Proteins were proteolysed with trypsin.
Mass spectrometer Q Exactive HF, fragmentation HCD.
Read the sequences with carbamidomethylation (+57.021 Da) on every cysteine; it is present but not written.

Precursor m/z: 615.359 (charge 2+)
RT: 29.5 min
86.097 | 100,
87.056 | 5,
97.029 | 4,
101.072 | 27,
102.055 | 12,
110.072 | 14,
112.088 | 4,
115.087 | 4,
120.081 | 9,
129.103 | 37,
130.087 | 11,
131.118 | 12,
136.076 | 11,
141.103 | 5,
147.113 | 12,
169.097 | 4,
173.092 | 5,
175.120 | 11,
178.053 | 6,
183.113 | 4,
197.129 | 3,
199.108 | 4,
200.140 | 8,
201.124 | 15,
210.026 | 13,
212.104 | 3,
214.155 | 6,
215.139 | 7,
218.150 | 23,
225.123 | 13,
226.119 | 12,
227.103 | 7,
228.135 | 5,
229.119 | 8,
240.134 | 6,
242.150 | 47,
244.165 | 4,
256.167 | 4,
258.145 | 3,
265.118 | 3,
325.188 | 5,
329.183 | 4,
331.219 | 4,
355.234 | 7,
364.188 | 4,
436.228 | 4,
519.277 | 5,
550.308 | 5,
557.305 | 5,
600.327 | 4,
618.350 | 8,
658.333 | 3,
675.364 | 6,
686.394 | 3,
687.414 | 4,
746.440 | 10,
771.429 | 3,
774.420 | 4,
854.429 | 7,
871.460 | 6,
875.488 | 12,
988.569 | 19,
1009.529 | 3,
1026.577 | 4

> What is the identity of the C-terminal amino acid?
Lysine, K.

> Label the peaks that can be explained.
* 147.113 = y1 +K
* 218.150 = y2 +A
* 519.277 = y5 +TAE
* 618.350 = y6 +V
* 746.440 = y7 +K
* 875.488 = y8 +E
* 988.569 = y9 +L
* 242.150 = b2 +LQ
* 355.234 = b3 +L
* 129.103 = y1-H2O
* 130.087 = y1-NH3
* 200.140 = y2-H2O
* 201.124 = y2-NH3
* 329.183 = y3-H2O
* 550.308 = y10-NH3++
* 225.123 = b2-NH3
* 214.155 = a2
* 173.092 = TA internal
* 240.134 = EK-H2O internal
* 258.145 = EK internal
* 86.097 = L/I immonium
* 101.072 = Q immonium
* 102.055 = E immonium

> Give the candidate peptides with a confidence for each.
LQLEKVTAEAK
ID confidence: 99%

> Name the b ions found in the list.
b2 and b3.

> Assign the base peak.
m/z 86.097: L/I immonium, the immonium ion of leucine or isoleucine.

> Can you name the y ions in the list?
y1, y2, y5, y6, y7, y8 and y9.